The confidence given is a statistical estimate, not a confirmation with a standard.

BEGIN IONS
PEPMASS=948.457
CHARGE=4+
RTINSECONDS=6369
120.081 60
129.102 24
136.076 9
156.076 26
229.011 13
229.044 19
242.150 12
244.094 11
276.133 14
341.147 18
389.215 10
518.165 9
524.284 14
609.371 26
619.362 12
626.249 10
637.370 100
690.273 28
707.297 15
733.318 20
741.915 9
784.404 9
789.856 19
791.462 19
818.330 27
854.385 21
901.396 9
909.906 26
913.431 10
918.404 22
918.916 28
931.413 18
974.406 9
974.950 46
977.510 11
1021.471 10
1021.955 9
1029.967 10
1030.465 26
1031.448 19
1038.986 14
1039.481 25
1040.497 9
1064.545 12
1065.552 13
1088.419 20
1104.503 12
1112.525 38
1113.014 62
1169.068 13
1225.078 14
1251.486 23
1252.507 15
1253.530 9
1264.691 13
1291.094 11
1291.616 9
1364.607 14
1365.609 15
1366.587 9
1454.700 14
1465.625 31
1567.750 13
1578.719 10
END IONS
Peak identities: {"y1": 156.076, "y4": 518.165, "y7": 974.406, "y8": 1088.419, "y9": 1251.486, "y9^2": 626.249, "y10": 1364.607, "y11": 1465.625, "y11^2": 733.318, "y12": 1578.719, "y12^2": 789.856, "y13^2": 854.385, "y14^2": 918.404, "y15^2": 974.950, "y16^2": 1038.986, "y17^2": 1112.525, "y18^2": 1169.068, "b4": 524.284, "b5": 637.370, "b8": 977.510, "b9": 1064.545, "b12": 1454.700, "b13": 1567.750, "b13^2": 784.404, "y14-NH3^2": 909.906, "y16-H2O^2": 1029.967, "y16-NH3^2": 1030.465, "b5-H2O": 619.362, "b15-NH3^2": 913.431, "a5": 609.371, "int. QL": 242.150, "int. DQ": 244.094, "int. FQ": 276.133, "int. PDQ": 341.147, "int. QLF": 389.215, "int. PDQSFD": 690.273, "immonium F": 120.081, "immonium Y": 136.076, "y16^2 M+1": 1039.481, "b9 M+1": 1065.552, "y10 M+1": 1365.609}
Plausible peptides:
1. KFTFIPDQSFDQLFQLQEITLYNNRWSC[+57.0215]DH [99%]
Modified residues: carbamidomethylation on C28
Monoisotopic mass: 3789.7886 Da
Share of listed intensity explained: 69%
Backbone bonds with an ion: 18 of 29
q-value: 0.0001
Taxon: Homo sapiens

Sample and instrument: The sample was taken from Homo sapiens. For digestion, Lys-N was used. Fragmentation: HCD; instrument: Orbitrap Eclipse.